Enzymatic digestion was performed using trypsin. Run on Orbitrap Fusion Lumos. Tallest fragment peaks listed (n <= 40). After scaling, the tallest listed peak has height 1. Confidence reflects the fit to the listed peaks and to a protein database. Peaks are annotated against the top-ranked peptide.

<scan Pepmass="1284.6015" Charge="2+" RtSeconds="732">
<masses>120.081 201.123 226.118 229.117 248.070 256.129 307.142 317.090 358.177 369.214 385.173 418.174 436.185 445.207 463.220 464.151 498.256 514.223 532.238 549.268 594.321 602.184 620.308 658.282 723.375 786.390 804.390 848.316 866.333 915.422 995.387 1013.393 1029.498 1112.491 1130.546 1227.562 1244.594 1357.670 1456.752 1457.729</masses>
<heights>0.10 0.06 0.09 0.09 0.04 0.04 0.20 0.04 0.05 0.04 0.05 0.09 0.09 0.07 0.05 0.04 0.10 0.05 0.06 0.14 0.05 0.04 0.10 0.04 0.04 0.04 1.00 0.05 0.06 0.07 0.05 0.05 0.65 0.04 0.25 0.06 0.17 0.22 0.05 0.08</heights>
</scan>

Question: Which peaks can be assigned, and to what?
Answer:
307.14	y2
436.19	y3
549.27	y4
620.31	y5
804.39	y7
1029.50	y9
1130.55	y10
1244.59	y11
1357.67	y12
1456.75	y13
229.12	b2
463.22	b4
1013.39	b9
418.17	y3-H2O
786.39	y7-H2O
915.42	y8-NH3
1227.56	y11-NH3
358.18	b3-H2O
445.21	b4-H2O
532.24	b5-H2O
866.33	b8-H2O
995.39	b9-H2O
201.12	a2
226.12	int PQ
248.07	int SC[+57.0215]
256.13	int PSA
369.21	int PSAL
498.26	int PSALE
594.32	int PQPSAL
658.28	int PSALEC[+57.0215]
120.08	F immonium

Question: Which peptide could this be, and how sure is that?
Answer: EVFSSC[+57.0215]SSEVVLNTPQPSALEC[+57.0215]K, probability 0.99

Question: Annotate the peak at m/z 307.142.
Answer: The ion y2 gives the peak at m/z 307.142; it corresponds to the last 2 residues (CK), charge 1+.